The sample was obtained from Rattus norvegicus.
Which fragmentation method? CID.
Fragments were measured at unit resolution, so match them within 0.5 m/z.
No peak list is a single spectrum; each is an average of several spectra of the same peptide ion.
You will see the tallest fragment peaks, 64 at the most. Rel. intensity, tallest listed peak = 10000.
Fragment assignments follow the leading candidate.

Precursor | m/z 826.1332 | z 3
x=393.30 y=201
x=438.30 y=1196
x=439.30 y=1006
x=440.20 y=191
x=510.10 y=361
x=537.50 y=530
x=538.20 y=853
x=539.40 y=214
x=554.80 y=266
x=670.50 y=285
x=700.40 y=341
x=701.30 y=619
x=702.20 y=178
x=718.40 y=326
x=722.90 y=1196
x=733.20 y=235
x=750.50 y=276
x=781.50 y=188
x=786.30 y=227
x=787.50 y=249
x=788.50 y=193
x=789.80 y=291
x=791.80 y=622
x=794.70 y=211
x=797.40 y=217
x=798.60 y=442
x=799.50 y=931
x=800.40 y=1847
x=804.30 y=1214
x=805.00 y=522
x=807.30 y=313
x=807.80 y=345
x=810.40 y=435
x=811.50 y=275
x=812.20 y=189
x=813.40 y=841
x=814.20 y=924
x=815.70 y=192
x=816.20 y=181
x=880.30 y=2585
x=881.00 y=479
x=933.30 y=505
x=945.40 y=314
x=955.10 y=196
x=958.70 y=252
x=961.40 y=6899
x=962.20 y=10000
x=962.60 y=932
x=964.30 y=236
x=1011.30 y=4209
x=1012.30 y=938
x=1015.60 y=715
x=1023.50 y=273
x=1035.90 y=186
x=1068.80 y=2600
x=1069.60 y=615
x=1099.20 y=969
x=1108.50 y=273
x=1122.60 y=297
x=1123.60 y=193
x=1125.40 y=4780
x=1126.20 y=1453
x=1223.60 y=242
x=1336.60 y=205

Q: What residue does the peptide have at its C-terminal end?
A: It is lysine (K).

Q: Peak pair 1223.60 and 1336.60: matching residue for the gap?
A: With a residue mass of 113.08, leucine or isoleucine (L/I) matches the gap of 113.00.

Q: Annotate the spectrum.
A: 670.50 -> y6; 798.60 -> y7 +Q; 554.80 -> y9++ +YF; 1223.60 -> y10 +D; 1336.60 -> y11 +I; 880.30 -> y15++; 961.40 -> y16++ +Y; 1011.30 -> y17++ +V; 1068.80 -> y18++ +D; 1125.40 -> y19++ +L; 438.30 -> b4-H2O; 538.20 -> b5-NH3; 700.40 -> b6-H2O; 701.30 -> b6-NH3; 813.40 -> b7-H2O; 1023.50 -> b9-H2O; 702.20 -> b6-NH3 M+1

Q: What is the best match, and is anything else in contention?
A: QVLDVYLPLVIDYFQGQIKPK (99%)

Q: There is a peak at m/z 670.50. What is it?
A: The signal at m/z 670.50 corresponds to y6, namely the last 6 residues (GQIKPK), charge 1+.

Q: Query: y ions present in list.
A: y6, y7, y9, y10, y11, y15, y16, y17, y18 and y19.

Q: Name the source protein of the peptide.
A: Pulmonary surfactant-associated protein B (Sftpb, P22355), residues 112 to 132.